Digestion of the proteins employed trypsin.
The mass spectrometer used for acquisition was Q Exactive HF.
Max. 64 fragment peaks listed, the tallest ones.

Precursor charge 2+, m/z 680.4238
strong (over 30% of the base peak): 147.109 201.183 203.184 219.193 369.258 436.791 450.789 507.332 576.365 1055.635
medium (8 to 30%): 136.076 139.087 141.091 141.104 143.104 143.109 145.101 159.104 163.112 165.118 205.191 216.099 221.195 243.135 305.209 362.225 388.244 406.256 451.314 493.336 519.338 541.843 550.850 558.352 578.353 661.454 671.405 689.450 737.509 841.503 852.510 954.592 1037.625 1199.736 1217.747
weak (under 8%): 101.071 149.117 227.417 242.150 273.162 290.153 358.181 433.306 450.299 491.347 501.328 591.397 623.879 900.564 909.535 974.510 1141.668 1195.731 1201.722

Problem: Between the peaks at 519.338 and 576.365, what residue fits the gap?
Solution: A residue mass of 57.021, that of glycine (G), matches the observed gap of 57.027.

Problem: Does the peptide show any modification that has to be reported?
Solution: Yes, an iTRAQ 8-plex tag on the N-terminus and an iTRAQ 8-plex tag on K7.

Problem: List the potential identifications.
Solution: (itraq8)-TLGLYGK(itraq8) (prob. 90%); alternatively (itraq8)-TLGIYGK(itraq8) (prob. 10%)
I/L variants: identical fragment masses.

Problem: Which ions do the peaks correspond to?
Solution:
immonium Y	136.076
cleaved tag	305.209
b1	406.256
y1-H2O	433.306
y1	451.314
a2	491.347
b2-H2O	501.328
b2	519.338
b3-H2O	558.352
b3	576.365
a4	661.454
y3	671.405
b4	689.450
y5	841.503
b5	852.510
b6	909.535
y6	954.592

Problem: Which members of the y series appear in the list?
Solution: y1, y3, y5 and y6.

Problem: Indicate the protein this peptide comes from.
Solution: Glutathione S-transferase P (GSTP1, Q9TTY8), residues 76 to 82; it is shared, with other genes numbering 3.

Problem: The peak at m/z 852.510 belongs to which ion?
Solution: m/z 852.510 is b5: the first 5 residues (TLGLY), charge 1+.

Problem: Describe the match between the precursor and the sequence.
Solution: The calculated m/z comes out at 680.4264, for an error of -3.9 ppm.